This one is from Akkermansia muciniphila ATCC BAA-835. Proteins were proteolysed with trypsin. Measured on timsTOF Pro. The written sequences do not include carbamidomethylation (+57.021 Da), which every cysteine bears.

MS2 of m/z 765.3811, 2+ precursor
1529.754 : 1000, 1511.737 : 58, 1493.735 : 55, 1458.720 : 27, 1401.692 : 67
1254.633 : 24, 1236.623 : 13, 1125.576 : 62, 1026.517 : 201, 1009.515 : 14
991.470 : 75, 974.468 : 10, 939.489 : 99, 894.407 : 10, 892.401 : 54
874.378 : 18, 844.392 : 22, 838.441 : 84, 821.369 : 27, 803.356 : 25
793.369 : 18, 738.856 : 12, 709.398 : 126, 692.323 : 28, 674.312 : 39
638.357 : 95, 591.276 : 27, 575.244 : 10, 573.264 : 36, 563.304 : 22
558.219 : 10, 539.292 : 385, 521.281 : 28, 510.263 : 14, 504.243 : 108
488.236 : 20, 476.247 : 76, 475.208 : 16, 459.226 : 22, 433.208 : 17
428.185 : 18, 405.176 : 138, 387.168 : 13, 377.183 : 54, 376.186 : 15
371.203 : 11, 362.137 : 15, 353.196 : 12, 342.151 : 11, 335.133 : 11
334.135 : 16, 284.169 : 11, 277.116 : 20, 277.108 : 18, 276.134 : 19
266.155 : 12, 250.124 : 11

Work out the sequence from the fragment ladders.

The precursor ion at m/z 765.3811 carries charge 2+, so its neutral mass is 1528.748 Da.

With water plus a proton (19.018) as the starting point, the y ladder from the C-terminus reads:
y2 284.169: +265.151 = a gap consistent with H + K
y3 371.203: +87.034 = S
y5 539.292: +168.089 = a gap consistent with A + P
y6 638.357: +99.065 = V
y7 709.398: +71.041 = A
y8 838.441: +129.043 = E
y9 939.489: +101.048 = T
y10 1026.517: +87.028 = S
y11 1125.576: +99.059 = V
y12 1254.633: +129.057 = E
y13 1401.692: +147.059 = F
y14 1458.720: +57.028 = G
From: last y ion; to: whole peptide (MH+); difference: 71.03 = A

b ladder, starting at 1.007 for a proton, read from the N-terminus:
b? 276.134: +275.127 = a gap consistent with F + Q, or K + M(+15.99)
b? 405.176: +129.042 = E
b? 504.243: +99.067 = V
b? 591.276: +87.033 = S
b? 692.323: +101.047 = T
b? 821.369: +129.046 = E
b? 892.401: +71.032 = A
b? 991.470: +99.069 = V

Putting the steps together: AGFEVSTEAV<gap 168.089>S<gap 265.151>. This is not a full sequence.

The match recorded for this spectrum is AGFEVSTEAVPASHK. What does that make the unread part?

Gap 168.089 -> PA (168.090)
Gap 265.151 -> HK (265.154)
The whole peptide comes to 1528.752 Da, against 1528.748 measured.

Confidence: 0.99
Matched peaks:
precursor	1529.754
y5	539.292
y10	1026.517
b4	405.176
y7	709.398
b5	504.243
y9	939.489
y6	638.357
y8	838.441
a5	476.247
b10	991.470
y13	1401.692
y11	1125.576
b9	892.401
a4	377.183
b7-18	674.312
b6-18	573.264
y5-18	521.281
b7	692.323
b6	591.276
y14	1458.720
b8	821.369
b8-18	803.356
y12	1254.633
internal-FE	277.116
b3	276.134
a8	793.369
internal-GFEV	433.208
internal-FEV	376.186
b4-18	387.168
y12-18	1236.623
y3-18	353.196
y3	371.203
y2	284.169